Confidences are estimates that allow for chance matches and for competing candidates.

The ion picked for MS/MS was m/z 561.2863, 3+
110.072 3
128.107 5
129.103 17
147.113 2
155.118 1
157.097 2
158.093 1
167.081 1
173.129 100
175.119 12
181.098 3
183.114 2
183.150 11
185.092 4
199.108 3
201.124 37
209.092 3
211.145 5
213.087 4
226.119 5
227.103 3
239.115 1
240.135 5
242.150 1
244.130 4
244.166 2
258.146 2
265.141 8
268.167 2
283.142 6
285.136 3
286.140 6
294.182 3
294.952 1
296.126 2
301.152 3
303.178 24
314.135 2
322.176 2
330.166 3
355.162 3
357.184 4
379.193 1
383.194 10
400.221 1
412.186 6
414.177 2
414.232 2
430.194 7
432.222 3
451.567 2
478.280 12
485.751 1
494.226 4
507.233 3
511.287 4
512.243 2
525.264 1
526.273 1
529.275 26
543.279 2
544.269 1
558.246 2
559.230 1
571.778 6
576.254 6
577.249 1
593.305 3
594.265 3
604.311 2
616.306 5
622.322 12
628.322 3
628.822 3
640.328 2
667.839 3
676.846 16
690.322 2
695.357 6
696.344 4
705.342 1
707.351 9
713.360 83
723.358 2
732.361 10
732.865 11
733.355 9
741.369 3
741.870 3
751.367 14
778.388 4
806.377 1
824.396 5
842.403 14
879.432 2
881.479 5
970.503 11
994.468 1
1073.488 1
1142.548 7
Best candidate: TVEPLGDKEPSPEQR
Certainty: 99%
Elemental formula: C71H116N20O27 | Error: +3.1 ppm | Matched intensity: 72% | Bonds covered: 12 of 14 | Taxon: Homo sapiens | Stretches of unproven order: T1-V2, G6-D7
Assigned peaks: internal PS-CO (157.097), y1-NH3 (158.093), internal PS-H2O (167.081), a2 (173.129), y1 (175.119), b2-H2O (183.114), internal PL-CO (183.150), internal PS (185.092), internal EP-CO (199.108), b2 (201.124), internal EP-H2O (209.092), internal PL (211.145), internal EP (227.103), internal KE-H2O (240.135), internal DK (244.130), internal KE (258.146), y4++ (265.141), internal PLG (268.167), internal LGD (286.140), internal EPS-H2O (296.126), internal GDK (301.152), y2 (303.178), internal EPS (314.135), b3 (330.166), internal PEQ (355.162), y6++ (357.184), internal PLGD (383.194), internal GDKE (430.194), y3 (432.222), y12+++ (451.567), y8++ (485.751), internal PLGDK (511.287), y4-NH3 (512.243), b10-NH3++ (525.264), y4 (529.275), y10++ (571.778), y5 (616.306), y11++ (628.322), y11++ iso1 (628.822), internal PLGDKE (640.328), y12-H2O++ (667.839), y12++ (676.846), y6 (713.360), y13-H2O++ (732.361), y13-H2O++ iso1 (732.865), y13++ (741.369), y13++ iso1 (741.870), y7-H2O (824.396), y7 (842.403), y8 (970.503), y10 (1142.548)

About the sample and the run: This one is from Homo sapiens. Spectra were acquired by HCD fragmentation.